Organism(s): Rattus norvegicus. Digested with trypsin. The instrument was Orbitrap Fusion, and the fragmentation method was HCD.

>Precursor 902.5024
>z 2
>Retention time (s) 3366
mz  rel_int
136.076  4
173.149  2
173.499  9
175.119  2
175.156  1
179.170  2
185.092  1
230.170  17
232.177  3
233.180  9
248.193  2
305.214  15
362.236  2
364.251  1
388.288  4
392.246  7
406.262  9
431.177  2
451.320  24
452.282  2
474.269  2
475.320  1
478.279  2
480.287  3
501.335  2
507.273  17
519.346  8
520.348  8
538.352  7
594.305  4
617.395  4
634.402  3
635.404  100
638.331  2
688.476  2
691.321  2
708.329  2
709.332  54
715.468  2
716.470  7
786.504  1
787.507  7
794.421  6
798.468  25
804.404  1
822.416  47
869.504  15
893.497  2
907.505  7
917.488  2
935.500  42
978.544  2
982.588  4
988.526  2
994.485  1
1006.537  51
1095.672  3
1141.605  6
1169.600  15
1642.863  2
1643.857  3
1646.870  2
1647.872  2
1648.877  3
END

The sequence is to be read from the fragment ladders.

The precursor, m/z 902.5024 with charge state 2+, has neutral mass 1802.990 Da.

With water plus a proton (19.018) as the starting point, the y ladder from the C-terminus reads:
y1 451.320: +432.302 = K(+304.21)
y2 538.352: +87.032 = S
y3 635.404: +97.052 = P
y4 798.468: +163.064 = Y
y5 869.504: +71.036 = A
y6 982.588: +113.084 = L/I
y7 1095.672: +113.084 = L/I
Taking the last y ion from MH+ leaves 708.33 = a gap that this step does not resolve

b ladder, starting at 1.007 for a proton, read from the N-terminus:
b1 392.246: +391.239 = S with the terminal +304.21
b2 507.273: +115.027 = D
b3 594.305: +87.032 = S
b4 709.332: +115.027 = D
b5 822.416: +113.084 = L/I
b6 935.500: +113.084 = L/I
b7 1006.537: +71.037 = A
b8 1169.600: +163.063 = Y
MH+ less water exceeds the last b ion by 616.39, corresponding to a gap that this step does not resolve

For the matched peptide, (tmtpro)-SDSDLIAYPSK(tmtpro), the calculated mass is 1802.991 Da. The ladders do not distinguish L from I.

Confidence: high, 99%
Annotated peaks:
  136.08 imm(Y)
  185.09 internal-PS
  305.21 tag ion
  364.25 a1
  392.25 b1
  431.18 internal-DSDL
  451.32 y1
  507.27 b2
  538.35 y2
  594.31 b3
  617.40 y3-18
  635.40 y3
  691.32 b4-18
  709.33 b4
  794.42 a5
  798.47 y4
  804.40 b5-18
  822.42 b5
  869.50 y5
  893.50 parent-18^2+
  907.51 a6
  917.49 b6-18
  935.50 b6
  978.54 a7
  982.59 y6
  988.53 b7-18
  1006.54 b7
  1095.67 y7
  1141.61 a8
  1169.60 b8